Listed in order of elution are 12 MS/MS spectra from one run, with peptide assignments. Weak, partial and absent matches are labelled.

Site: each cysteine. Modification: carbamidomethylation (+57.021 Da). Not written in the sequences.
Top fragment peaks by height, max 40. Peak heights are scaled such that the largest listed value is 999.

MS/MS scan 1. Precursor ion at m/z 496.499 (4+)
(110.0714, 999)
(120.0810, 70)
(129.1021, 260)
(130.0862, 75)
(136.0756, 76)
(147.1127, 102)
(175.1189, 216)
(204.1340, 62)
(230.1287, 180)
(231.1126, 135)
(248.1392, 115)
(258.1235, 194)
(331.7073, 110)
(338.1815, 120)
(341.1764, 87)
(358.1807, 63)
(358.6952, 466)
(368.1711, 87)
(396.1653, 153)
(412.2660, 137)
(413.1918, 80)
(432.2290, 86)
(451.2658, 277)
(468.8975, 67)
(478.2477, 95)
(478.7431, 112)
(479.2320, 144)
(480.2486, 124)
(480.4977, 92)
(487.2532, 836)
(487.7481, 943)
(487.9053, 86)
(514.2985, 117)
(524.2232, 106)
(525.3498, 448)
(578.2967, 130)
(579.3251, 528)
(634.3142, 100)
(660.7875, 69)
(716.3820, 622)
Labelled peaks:
110.0714,immonium H
129.1021,y1-18
130.0862,y1-17
147.1127,y1
204.1340,y2
331.7073,b6^2+
358.1807,y7^2+
412.2660,b4
468.8975,b13^3+
480.2486,precursor-64^4+
480.4977,precursor-64^4+ isotope
487.9053,b14^3+
514.2985,y6-64
525.3498,b5
578.2967,y6
634.3142,b12^2+
660.7875,y13^2+
Plausible peptides: {"RALALHGTCTGEHGIGM[Oxidation]GK isolated at M+1": 0.90}
Modified residues: oxidation on M17; Monoisotopic mass: 1980.9622 Da; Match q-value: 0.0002; Stretches of unproven order: R1-A4, G7-E12, I15-M17

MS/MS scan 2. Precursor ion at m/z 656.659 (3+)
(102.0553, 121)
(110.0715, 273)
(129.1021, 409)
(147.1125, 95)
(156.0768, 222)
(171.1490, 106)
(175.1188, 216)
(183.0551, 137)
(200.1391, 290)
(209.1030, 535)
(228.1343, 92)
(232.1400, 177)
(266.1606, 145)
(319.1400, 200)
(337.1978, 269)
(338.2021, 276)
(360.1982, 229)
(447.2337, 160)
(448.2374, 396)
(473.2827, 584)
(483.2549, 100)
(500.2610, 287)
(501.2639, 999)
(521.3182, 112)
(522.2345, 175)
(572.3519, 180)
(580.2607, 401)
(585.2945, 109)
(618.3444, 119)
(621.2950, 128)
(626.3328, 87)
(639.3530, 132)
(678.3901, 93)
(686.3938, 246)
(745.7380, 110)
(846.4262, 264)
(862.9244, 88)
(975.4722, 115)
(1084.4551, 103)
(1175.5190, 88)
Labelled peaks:
102.0553,a1
110.0715,immonium H
175.1188,y1
232.1400,y2
360.1982,y3
473.2827,y4
572.3519,y5
678.3901,b6
686.3938,y6
846.4262,y7
975.4722,y8
Plausible peptides: {"EKLHAVN[Deamidated]AEECNVLQGR": 0.90}
Modified residues: deamidation on N7; Monoisotopic mass: 1966.9531 Da; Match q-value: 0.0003; Stretches of unproven order: E1-V6, N7-E9

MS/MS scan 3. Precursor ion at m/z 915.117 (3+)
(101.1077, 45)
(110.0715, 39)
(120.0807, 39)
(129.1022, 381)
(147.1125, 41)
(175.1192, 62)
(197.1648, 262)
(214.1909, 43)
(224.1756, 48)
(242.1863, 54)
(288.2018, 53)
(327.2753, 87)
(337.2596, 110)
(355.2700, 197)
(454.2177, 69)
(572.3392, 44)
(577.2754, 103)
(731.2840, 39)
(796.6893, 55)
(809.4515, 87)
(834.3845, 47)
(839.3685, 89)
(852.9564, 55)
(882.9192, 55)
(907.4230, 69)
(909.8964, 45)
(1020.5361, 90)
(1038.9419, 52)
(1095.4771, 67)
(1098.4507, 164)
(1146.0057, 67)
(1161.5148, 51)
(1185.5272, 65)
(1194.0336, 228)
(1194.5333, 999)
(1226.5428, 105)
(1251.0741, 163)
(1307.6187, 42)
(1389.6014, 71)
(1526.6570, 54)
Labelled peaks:
101.1077,a1
110.0715,immonium H
120.0807,immonium F
175.1192,y1
214.1909,a2
224.1756,b2-18
242.1863,b2
288.2018,y2
327.2753,a3
337.2596,b3-18
355.2700,b3
577.2754,y4
796.6893,y19^3+
834.3845,y20^3+
839.3685,y6
909.8964,y14^2+
1038.9419,y16^2+
1095.4771,y17^2+
1098.4507,y9
1146.0057,y18^2+
1185.5272,y19-18^2+
1194.5333,y19^2+
1226.5428,y10
1251.0741,y20^2+
1307.6187,y21^2+
1389.6014,y11
1526.6570,y12
Plausible peptides: {"KIIPTLEEYQ[Deamidated]HYKGSDFDCELR isolated at M+1": 0.70, "KIIPTLEEYQHYKGSDFDCELR isolated at M+2": 0.20}
The extra dalton could be deamidation or an isotope peak.

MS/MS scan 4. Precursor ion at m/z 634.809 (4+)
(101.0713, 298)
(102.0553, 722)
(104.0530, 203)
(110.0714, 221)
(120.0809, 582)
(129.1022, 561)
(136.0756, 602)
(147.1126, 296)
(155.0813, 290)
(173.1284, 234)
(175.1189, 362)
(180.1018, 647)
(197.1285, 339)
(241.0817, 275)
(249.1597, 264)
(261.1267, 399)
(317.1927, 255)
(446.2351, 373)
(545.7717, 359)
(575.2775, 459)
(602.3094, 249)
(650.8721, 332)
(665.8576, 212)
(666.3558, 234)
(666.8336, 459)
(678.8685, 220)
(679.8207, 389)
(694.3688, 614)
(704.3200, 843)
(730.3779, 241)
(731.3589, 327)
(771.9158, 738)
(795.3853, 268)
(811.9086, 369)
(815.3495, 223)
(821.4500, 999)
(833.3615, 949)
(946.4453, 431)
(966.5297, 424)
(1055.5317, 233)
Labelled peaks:
101.0713,immonium Q
102.0553,immonium E
104.0530,immonium M
129.1022,b2^2+
175.1189,y1
317.1927,y3
446.2351,y4
545.7717,b9^2+
575.2775,y5
602.3094,b10^2+
666.8336,b11^2+
704.3200,y6
731.3589,b12^2+
795.3853,b13^2+
815.3495,y7-18
833.3615,y7
946.4453,y8
Plausible peptides: {"KKMAQQM[Oxidation]LDLEEQLEEEEAAR isolated at M+1": 0.60, "KKM[Oxidation]AQQMLDLEEQLEEEEAAR isolated at M+1": 0.40}
Positional isomers that this scan does not fully resolve.

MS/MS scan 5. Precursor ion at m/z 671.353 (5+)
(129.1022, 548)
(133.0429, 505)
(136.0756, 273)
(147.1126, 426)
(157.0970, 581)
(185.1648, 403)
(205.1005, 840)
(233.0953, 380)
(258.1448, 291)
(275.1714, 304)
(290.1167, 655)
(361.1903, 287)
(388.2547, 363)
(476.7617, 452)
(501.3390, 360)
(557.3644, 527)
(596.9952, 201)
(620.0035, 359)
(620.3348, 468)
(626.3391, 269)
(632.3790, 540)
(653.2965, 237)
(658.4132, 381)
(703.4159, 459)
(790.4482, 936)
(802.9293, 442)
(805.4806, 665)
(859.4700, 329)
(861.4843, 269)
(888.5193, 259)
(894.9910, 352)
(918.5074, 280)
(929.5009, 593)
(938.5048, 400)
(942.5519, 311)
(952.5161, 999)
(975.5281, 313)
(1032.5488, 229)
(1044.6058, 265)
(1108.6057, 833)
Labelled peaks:
129.1022,y1-18
133.0429,immonium C(cam)
136.0756,immonium Y
147.1126,y1
157.0970,int(VG)
185.1648,a2
258.1448,y2-17
275.1714,y2
290.1167,int(SAM)
388.2547,y3
501.3390,y4
596.9952,b17^3+
632.3790,y5
703.4159,y6
790.4482,y7
802.9293,b15^2+
859.4700,b16^2+
861.4843,y8
894.9910,b17^2+
918.5074,y9
929.5009,b18-18^2+
938.5048,b18^2+
942.5519,b9
975.5281,y10
1032.5488,y11
Plausible peptides: {"IVGHLTHALKQGEYGLASICNGGGGASAMLIQK isolated at M+1": 0.98}
Modified residues: only the fixed ones; Monoisotopic mass: 3350.7228 Da; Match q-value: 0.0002; Stretches of unproven order: I1-L9, K10-G15, I19-G22

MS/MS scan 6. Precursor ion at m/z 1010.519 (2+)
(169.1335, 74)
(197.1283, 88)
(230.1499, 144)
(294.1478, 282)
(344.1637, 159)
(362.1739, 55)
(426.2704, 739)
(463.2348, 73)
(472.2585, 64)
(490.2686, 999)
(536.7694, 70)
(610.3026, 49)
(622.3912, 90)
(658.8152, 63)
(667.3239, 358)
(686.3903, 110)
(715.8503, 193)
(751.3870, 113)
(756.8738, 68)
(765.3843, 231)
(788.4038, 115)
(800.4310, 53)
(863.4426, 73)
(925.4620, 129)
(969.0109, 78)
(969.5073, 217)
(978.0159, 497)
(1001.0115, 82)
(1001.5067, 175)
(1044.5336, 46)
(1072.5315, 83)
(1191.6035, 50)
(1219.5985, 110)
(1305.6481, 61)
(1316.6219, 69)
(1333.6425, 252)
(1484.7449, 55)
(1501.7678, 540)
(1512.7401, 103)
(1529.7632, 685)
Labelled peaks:
169.1335,int(PV-28)
197.1283,int(PV)
230.1499,y2-64
294.1478,y2
344.1637,int(PVM[Oxidation])
426.2704,y4-64
463.2348,b8^2+
472.2585,y4-18
490.2686,y4
536.7694,b9^2+
610.3026,b10^2+
622.3912,y6-64
658.8152,b11-17^2+
667.3239,b11^2+
686.3903,y6
715.8503,b12^2+
756.8738,b13-17^2+
765.3843,b13^2+
788.4038,b7
800.4310,y7
863.4426,b15^2+
925.4620,b8
978.0159,precursor-64^2+
1001.0115,precursor-18^2+
1001.5067,precursor-17^2+
1044.5336,a9
1072.5315,b9
1191.6035,a10
1219.5985,b10
1305.6481,a11
1316.6219,b11-17
1333.6425,b11
1501.7678,a13
1512.7401,b13-17
1529.7632,b13
Plausible peptides: {"QDRFAGLHFFNPVPVM[Oxidation]K isolated at M+1": 0.99}
Modified residues: oxidation on M16; Monoisotopic mass: 2018.0196 Da; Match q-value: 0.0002; Stretches of unproven order: Q1-L7, P14-V15, M16-K17

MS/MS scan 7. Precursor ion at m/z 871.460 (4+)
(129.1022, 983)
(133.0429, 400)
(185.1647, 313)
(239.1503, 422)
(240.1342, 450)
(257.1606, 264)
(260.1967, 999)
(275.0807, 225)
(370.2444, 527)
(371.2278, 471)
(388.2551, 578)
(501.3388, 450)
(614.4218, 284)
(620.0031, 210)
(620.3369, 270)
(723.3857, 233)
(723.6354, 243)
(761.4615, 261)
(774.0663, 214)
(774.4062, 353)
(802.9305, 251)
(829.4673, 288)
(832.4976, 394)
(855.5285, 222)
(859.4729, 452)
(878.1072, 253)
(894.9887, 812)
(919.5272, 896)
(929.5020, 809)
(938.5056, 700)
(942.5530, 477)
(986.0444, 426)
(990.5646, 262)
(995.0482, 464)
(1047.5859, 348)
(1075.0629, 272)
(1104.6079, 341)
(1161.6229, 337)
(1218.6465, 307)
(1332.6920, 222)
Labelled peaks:
133.0429,immonium C(cam)
185.1647,a2
257.1606,int(KQ)
260.1967,y2
275.0807,int(CN)
370.2444,y3-18
371.2278,y3-17
388.2551,y3
501.3388,y4
614.4218,y5
761.4615,y6
774.0663,b22^3+
774.4062,b22^3+ isotope
802.9305,b15^2+
829.4673,b8
832.4976,y7
855.5285,y8-64
859.4729,b16^2+
894.9887,b17^2+
919.5272,y8
929.5020,b18-18^2+
938.5056,b18^2+
942.5530,b9
986.0444,b19-18^2+
990.5646,y9
995.0482,b19^2+
1047.5859,y10
1075.0629,b20^2+
1104.6079,y11
1161.6229,y12
1218.6465,y13
1332.6920,y14
Plausible peptides: {"IVGHLTHALKQGEYGLASICNGGGGASAM[Oxidation]LIQKL isolated at M+2": 0.99}
Modified residues: oxidation on M29; Monoisotopic mass: 3479.8017 Da; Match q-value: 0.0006; Stretches of unproven order: I1-A8, K10-G15, K33-L34

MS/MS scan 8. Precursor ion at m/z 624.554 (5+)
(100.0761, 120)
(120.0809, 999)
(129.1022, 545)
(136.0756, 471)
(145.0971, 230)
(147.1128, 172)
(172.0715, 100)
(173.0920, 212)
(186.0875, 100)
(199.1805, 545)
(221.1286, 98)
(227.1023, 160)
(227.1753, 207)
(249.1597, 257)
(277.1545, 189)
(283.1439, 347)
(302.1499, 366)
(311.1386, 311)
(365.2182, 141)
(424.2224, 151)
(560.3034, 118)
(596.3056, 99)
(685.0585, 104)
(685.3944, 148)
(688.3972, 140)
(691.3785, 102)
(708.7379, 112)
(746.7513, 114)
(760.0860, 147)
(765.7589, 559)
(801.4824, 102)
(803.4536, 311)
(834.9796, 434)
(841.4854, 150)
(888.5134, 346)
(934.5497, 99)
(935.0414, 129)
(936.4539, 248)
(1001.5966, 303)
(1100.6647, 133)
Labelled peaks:
120.0809,immonium F
129.1022,y1-18
136.0756,immonium Y
145.0971,a2
147.1128,y1
172.0715,int(GN)
173.0920,b2
186.0875,int(NA)
199.1805,int(LL-28)
227.1753,int(LL)
249.1597,int(YL-28)
277.1545,int(YL)
283.1439,int(FY-28)
302.1499,b3-18
311.1386,int(FY)
424.2224,int(FYL)
560.3034,y5
596.3056,b5
685.0585,y19^3+
685.3944,y19^3+ isotope
688.3972,y6
691.3785,b6-18
708.7379,y20^3+
746.7513,y21^3+
765.7589,y22^3+
801.4824,y7
803.4536,y23^3+
834.9796,y15^2+
888.5134,y8
934.5497,y17^2+
1001.5966,y9
1100.6647,y10
Plausible peptides: {"ATFYLLIGNANAAKPDLDKVISLKEANVK isolated at M+2": 0.98}
Modified residues: none; Monoisotopic mass: 3115.7281 Da; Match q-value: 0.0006; Stretches of unproven order: A1-T2, F3-L5, N11-A12, A13-K14, P15-K19, E25-V28

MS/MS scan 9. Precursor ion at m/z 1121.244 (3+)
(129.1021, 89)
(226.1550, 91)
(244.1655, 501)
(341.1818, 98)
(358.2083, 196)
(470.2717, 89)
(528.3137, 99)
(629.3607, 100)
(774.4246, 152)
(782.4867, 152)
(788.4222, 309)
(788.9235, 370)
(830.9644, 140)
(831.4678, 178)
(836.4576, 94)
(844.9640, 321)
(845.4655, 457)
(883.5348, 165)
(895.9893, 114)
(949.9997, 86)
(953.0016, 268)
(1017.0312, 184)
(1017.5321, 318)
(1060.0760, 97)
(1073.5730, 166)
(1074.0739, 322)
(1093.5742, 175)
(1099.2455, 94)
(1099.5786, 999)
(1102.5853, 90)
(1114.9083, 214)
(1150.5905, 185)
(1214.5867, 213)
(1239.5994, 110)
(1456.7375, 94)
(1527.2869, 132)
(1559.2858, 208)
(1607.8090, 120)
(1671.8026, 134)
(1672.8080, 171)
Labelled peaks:
129.1021,y1-18
226.1550,y2-18
244.1655,y2
341.1818,y3-17
358.2083,y3
470.2717,b4
528.3137,y5
629.3607,y6
782.4867,b7
788.4222,b14^2+
788.9235,b14^2+ isotope
836.4576,b15-17^2+
844.9640,b15^2+
845.4655,b15^2+ isotope
883.5348,b8
953.0016,b17^2+
1017.0312,b18^2+
1017.5321,b18^2+ isotope
1073.5730,b19^2+
1074.0739,b19^2+ isotope
1093.5742,b20-17^2+
1099.2455,precursor-64^3+
1099.5786,precursor-64^3+ isotope
1114.9083,precursor-17^3+
1150.5905,y11-64
1214.5867,y11
1607.8090,y15-64
1671.8026,y15
1672.8080,y15 isotope
Plausible peptides: {"ARLEALKTPGTWNHITDQIGM[Oxidation]FSFTGLNPK isolated at M+2": 0.65, "ARLEALKTPGTWNHITDQ[Deamidated]IGM[Oxidation]FSFTGLNPK isolated at M+1": 0.20, "ARLEALKTPGTWN[Deamidated]HITDQIGM[Oxidation]FSFTGLNPK isolated at M+1": 0.05}
The extra dalton could be deamidation or an isotope peak.

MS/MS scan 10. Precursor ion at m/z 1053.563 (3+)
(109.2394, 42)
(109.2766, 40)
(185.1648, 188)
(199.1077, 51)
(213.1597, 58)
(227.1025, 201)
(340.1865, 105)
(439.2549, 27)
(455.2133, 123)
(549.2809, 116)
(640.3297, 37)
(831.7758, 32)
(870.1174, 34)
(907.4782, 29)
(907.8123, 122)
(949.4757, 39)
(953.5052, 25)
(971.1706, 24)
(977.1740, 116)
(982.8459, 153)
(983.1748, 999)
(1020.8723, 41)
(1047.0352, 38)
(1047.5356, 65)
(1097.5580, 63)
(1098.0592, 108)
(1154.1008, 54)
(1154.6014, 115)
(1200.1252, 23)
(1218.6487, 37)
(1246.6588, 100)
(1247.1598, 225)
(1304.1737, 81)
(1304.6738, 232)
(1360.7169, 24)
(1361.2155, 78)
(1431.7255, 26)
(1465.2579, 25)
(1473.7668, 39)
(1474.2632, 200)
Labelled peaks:
185.1648,a2
213.1597,b2
340.1865,int(IPE)
439.2549,b4
455.2133,int(PELN[Deamidated])
549.2809,y4
640.3297,int(PELN[Deamidated]GK)
949.4757,y8
982.8459,y27^3+
1047.0352,y19^2+
1047.5356,y19^2+ isotope
1097.5580,y20^2+
1098.0592,y20^2+ isotope
1154.1008,y21^2+
1154.6014,y21^2+ isotope
1246.6588,y23^2+
1247.1598,y23^2+ isotope
1304.1737,y24^2+
1304.6738,y24^2+ isotope
1360.7169,y25^2+
1431.7255,y13
1465.2579,y27-17^2+
1473.7668,y27^2+
Plausible peptides: {"VIPELN[Deamidated]GKLTGMAFRVPTANVSVVDLTCR": 0.35}

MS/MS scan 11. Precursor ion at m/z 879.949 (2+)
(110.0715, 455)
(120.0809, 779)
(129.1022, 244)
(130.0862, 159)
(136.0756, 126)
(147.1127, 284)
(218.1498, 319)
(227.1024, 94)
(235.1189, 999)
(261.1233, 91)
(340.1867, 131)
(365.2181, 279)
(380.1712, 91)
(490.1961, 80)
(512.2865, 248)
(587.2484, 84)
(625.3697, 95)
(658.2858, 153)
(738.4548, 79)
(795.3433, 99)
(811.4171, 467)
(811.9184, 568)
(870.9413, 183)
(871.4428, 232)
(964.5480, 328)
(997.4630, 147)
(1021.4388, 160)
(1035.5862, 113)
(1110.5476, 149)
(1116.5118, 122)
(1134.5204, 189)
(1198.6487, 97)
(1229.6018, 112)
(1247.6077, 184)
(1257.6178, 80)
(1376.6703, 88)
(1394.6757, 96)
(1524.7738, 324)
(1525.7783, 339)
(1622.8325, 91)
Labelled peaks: none
Plausible peptides: unknown

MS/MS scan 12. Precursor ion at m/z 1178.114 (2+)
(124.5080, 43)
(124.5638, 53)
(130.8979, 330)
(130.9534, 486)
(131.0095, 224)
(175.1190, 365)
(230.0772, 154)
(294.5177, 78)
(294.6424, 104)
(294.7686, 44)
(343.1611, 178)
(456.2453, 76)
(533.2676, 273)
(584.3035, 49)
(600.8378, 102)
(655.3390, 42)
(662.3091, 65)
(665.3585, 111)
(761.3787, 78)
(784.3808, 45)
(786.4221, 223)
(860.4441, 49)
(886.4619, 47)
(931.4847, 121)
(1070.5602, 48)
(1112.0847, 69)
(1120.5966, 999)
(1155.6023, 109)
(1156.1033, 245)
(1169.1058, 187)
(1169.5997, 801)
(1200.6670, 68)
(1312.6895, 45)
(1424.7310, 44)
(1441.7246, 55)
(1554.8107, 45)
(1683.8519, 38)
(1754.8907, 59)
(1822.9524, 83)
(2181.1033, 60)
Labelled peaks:
175.1190,y1
230.0772,b2
343.1611,b3
456.2453,b4
533.2676,y4
584.3035,b5
600.8378,y10^2+
655.3390,b6
662.3091,y5
665.3585,y11^2+
761.3787,y6
784.3808,b7
786.4221,y13^2+
860.4441,y7
886.4619,y15^2+
931.4847,y8
1070.5602,y9-17
1112.0847,y19-17^2+
1120.5966,y19^2+
1169.1058,precursor-18^2+
1169.5997,precursor-17^2+
1200.6670,y10
1312.6895,y11-17
1424.7310,b12
1441.7246,y12-17
1554.8107,y13-17
1683.8519,y14-17
1754.8907,y15-17
1822.9524,b16
2181.1033,b19
Plausible peptides: {"N[Deamidated]NLLQAELEELRAVVEQTER": 0.95}
Modified residues: deamidation on N1; Monoisotopic mass: 2354.2078 Da; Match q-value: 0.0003; Stretches of unproven order: L8-E9, L11-R12, Q17-E19

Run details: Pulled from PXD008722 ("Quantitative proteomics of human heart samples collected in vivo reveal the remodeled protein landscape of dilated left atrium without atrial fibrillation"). Sample from Homo sapiens. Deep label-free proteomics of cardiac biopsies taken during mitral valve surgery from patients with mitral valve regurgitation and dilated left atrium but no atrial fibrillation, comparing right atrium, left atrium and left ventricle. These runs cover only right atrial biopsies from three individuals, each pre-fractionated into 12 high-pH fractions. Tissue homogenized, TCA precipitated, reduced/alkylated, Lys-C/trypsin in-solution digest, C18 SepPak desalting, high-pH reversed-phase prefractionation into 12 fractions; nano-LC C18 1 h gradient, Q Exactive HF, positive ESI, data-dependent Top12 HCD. Recorded for this sample: material: right atrium biopsy; clinical group: mitral valve regurgitation; fraction: 6. Digest: trypsin. MS/MS fragmentation: HCD.